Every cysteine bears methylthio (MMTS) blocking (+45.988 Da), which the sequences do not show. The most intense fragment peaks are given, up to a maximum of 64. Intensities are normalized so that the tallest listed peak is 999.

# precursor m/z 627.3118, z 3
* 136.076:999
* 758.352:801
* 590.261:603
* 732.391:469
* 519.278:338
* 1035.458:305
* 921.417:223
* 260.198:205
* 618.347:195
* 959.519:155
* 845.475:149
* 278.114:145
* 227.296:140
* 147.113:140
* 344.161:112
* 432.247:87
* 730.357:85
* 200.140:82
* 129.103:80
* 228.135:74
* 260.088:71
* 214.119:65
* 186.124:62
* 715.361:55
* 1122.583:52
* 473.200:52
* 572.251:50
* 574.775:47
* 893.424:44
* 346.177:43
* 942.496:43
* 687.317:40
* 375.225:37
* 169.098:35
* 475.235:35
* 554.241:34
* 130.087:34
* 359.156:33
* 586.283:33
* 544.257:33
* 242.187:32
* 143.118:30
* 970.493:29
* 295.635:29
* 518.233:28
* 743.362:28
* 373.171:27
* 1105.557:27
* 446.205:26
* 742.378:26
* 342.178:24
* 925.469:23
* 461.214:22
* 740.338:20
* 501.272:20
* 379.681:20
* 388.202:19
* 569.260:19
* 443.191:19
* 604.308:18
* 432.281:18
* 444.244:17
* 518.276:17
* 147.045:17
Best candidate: K(me)MNSDPAYNINVSGDIK - fairly high
PTMs: methylation on K1 | Share of listed intensity explained: 91% | Bonds covered: 14 of 16 | Precursor neutral mass: 1878.914 Da
Fragment annotation: imm. Y = 136.076; b7 = 758.352; b5 = 590.261; y7 = 732.391; y5 = 519.278; b9 = 1035.458; b8 = 921.417; y2 = 260.198; y6 = 618.347; y9 = 959.519; y8 = 845.475; int YN = 278.114; y1 = 147.113; b6^2 = 344.161; y4 = 432.247; a7 = 730.357; int NI-28 = 200.140; y1-18 = 129.103; int NI = 228.135; int SGD = 260.088; int NV = 214.119; int NV-28 = 186.124; y7-17 = 715.361; y10 = 1122.583; b5-18 = 572.251; b10^2 = 574.775; a8 = 893.424; y9-17 = 942.496; b6 = 687.317; y3 = 375.225; int PA = 169.098; b4 = 475.235; y1-17 = 130.087; int VSGD = 359.156; y2-18 = 242.187; b5^2 = 295.635; b9^2 = 518.233; int SGDI = 373.171; y10-17 = 1105.557; int PAYN = 446.205; int NIN = 342.178; b8^2 = 461.214; b7-18 = 740.338; y5-18 = 501.272; b7^2 = 379.681; b3 = 388.202

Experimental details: The specimen is from Arabidopsis thaliana. Digestion of the proteins employed trypsin. MS/MS on Orbitrap Exploris 480, fragmentation by HCD.